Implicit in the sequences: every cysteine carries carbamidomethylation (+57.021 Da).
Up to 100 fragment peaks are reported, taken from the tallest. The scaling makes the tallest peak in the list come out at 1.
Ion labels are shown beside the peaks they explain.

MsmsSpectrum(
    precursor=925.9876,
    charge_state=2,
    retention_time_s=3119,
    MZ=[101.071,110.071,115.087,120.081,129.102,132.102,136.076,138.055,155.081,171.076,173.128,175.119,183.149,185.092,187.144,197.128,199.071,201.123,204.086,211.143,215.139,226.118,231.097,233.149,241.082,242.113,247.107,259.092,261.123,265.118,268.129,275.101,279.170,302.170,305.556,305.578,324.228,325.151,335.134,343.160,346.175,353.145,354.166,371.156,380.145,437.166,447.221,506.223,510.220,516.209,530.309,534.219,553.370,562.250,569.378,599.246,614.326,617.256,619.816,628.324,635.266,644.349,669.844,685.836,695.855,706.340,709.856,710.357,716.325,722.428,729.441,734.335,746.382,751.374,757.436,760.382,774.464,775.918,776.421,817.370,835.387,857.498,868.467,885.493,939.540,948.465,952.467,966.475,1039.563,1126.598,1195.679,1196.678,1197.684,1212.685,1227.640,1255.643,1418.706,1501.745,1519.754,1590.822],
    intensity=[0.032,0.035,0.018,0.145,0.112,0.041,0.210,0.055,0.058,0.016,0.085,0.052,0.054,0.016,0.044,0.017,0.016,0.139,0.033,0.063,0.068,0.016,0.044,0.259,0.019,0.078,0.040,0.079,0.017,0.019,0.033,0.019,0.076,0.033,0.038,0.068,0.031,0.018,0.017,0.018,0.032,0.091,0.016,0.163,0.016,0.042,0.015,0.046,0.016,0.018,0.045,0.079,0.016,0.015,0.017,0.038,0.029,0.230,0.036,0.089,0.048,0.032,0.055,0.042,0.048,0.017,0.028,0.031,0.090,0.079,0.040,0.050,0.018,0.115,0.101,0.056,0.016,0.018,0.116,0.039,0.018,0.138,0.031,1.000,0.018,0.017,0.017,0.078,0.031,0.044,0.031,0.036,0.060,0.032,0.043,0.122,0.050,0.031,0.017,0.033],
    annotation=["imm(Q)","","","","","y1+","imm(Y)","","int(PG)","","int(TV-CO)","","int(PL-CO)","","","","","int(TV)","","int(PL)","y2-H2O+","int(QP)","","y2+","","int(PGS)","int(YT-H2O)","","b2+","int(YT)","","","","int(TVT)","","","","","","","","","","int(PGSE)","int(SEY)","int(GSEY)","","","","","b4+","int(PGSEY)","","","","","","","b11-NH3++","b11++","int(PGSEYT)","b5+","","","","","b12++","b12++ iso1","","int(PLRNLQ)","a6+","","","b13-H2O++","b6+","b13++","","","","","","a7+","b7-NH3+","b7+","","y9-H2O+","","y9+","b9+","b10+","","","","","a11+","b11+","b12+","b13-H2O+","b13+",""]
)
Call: YPLRNLQPGSEYTVTL (confident)
Mass error: +1.7 ppm
Matched intensity: 62%
Organism: Mus musculus
Order taken from the database: Y1-P2, L3-R4, P8-G9

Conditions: Derived from Mus musculus. The sample: treatment: pulsed SILAC heavy lysine diet. Proteins were proteolysed with trypsin. The fragmentation method was HCD.